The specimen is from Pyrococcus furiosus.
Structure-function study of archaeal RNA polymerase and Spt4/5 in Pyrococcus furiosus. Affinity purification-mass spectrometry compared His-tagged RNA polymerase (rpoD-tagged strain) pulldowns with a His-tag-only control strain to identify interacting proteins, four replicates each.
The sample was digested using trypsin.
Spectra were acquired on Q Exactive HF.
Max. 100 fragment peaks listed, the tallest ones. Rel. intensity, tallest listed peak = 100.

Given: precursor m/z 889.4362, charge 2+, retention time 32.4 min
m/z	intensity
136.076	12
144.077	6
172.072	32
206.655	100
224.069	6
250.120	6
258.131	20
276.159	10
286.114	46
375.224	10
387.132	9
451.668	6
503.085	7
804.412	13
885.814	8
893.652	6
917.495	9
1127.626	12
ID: NGNYDSPILTDNVVEK
Confidence: 0.90
Other candidates: none in contention
Bond coverage: 7 of 15 | Measured neutral mass: 1776.858 Da | Residues whose order the peaks leave open: N1-G2, Y4-S6, P7-I8, T10-V13, E15-K16
What each peak is: immonium Y at 136.08, a2 at 144.08, b2 at 172.07, y2 at 276.16, b3 at 286.11, y3 at 375.22, y7 at 804.41, y8 at 917.50, y10 at 1127.63